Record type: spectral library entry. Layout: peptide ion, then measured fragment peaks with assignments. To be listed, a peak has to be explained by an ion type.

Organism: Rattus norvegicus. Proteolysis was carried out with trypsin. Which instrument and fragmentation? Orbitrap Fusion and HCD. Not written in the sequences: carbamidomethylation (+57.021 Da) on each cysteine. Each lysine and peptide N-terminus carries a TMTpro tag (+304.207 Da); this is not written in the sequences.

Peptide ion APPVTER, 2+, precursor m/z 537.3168
376.251[100.0] "b1"|175.119[64.7] "y1"|698.383[51.8] "y6"|
681.356[33.2] "y6-NH3"|294.181[27.2] "PPV internal"|348.256[26.4] "a1"|
305.214[26.2] "tag ion"|524.271[17.0] "PPVTE internal"|395.228[14.2] "PPVT internal"|
158.092[11.9] "y1-NH3"|473.304[10.5] "b2"|669.424[8.1] "b4"|
388.182[7.2] "y3-NH3"|405.209[6.7] "y3"|304.161[6.3] "y2"|
680.373[6.2] "y6-H2O"|601.329[5.9] "y5"
P(correct): 98%

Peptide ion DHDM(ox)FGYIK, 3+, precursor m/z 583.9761
336.667[100.0] "b3^2"|451.319[55.6] "y1"|420.241[35.7] "b1"|
410.184[33.3] "b4^2"|564.403[26.8] "y2"|279.153[25.7] "b2^2"|
672.327[13.5] "b3"|557.300[9.9] "b2"|136.076[8.9] "imm. Y"|
784.488[8.7] "y4"|305.214[8.2] "tag ion"|512.229[7.8] "b6^2"|
327.661[6.7] "b3-H2O^2"|120.081[6.0] "imm. F"|727.467[5.7] "y3"|
529.305[5.2] "a2"|401.179[4.3] "b4-H2O^2"|483.719[3.6] "b5^2"|
263.069[3.5] "DM(ox) internal"|253.093[3.3] "HD internal"|270.148[2.9] "b2-H2O^2"
P(correct): 99%

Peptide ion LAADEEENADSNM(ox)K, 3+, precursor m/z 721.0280
675.399[100.0] "b4"|305.214[73.2] "tag ion"|804.442[67.3] "b5"|
489.335[62.6] "b2"|418.298[58.3] "b1"|560.372[57.6] "b3"|
933.484[41.8] "b6"|451.319[40.0] "y1"|241.082[23.7] "EE-H2O internal"|
259.092[18.6] "EE internal"|245.077[17.7] "DE internal"|534.357[16.3] "y2-CH4SO"|
1062.526[15.7] "b7"|390.303[13.9] "a1"|850.458[12.9] "y5-CH4SO"|
735.431[12.4] "y4-CH4SO"|187.071[9.3] "AD internal"|186.087[8.3] "NA internal"|
905.490[6.9] "a6"|776.446[6.2] "a5"|158.092[5.3] "NA-CO internal"
P(correct): 90%